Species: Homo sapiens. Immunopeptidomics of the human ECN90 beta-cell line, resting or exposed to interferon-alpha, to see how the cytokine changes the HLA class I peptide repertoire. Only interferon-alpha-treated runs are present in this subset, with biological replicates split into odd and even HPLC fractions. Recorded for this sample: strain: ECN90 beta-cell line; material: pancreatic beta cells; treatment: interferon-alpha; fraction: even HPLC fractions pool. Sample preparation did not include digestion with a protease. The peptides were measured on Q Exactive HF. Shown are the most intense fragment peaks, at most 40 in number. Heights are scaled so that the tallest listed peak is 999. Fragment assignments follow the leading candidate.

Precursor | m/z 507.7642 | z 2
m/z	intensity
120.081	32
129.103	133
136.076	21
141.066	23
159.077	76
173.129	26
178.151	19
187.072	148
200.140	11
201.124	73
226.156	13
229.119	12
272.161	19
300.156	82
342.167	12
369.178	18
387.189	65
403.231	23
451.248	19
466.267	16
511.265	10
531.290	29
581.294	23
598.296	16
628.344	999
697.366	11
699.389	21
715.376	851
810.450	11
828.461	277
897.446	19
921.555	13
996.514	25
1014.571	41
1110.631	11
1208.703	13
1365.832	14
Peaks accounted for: [(403.231, "y3"), (531.290, "y4"), (628.344, "y5"), (715.376, "y6"), (828.461, "y7"), (187.072, "b2"), (300.156, "b3"), (387.189, "b4"), (897.446, "b8"), (229.119, "y2-H2O"), (697.366, "y6-H2O"), (810.450, "y7-H2O"), (369.178, "b4-H2O"), (159.077, "a2"), (272.161, "a3"), (173.129, "int. IS-CO"), (201.124, "int. IS"), (511.265, "int. PQRE")]
Candidate: GEISPQREV
Confidence: firm, 99%
Not ruled out: none
Modified residues: none; Monoisotopic mass: 1013.5142 Da; Precursor mass error: -0.3 ppm; Share of listed intensity explained: 85%; Residues the ladder does not order: G1-E2, R7-E8